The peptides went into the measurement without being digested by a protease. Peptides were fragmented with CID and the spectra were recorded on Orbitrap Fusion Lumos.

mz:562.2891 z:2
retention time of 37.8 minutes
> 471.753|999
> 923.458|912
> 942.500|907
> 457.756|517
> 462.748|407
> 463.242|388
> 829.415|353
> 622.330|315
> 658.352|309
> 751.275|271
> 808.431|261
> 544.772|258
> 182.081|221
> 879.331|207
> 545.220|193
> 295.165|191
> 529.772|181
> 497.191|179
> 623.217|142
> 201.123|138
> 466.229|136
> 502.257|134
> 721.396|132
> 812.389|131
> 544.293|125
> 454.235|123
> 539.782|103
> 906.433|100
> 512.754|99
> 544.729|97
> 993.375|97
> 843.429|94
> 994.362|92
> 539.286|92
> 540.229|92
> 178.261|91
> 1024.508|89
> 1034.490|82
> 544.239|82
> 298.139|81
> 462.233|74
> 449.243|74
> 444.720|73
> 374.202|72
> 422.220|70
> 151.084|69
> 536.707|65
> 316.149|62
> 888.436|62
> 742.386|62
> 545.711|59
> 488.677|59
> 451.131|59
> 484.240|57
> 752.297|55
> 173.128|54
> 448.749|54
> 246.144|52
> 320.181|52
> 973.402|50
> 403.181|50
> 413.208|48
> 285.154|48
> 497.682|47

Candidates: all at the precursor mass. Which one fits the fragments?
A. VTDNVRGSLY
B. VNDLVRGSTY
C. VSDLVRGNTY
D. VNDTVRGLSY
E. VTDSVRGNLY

Answer E: VTDSVRGNLY.

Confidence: high, 99%
Fragment ions:
a2 173.128
y1 182.081
b2 201.123
GNL internal 285.154
y2 295.165
b3-H2O 298.139
b3 316.149
b4 403.181
y8²⁺ 462.233
b9-H2O²⁺ 462.748
b9-NH3²⁺ 463.242
y4 466.229
b9²⁺ 471.753
b5-H2O 484.240
y9²⁺ 512.754
y5 622.330
b6 658.352
y6 721.396
y7 808.431
b8-NH3 812.389
b8 829.415
y8-NH3 906.433
y8 923.458
b9 942.500
y9 1024.508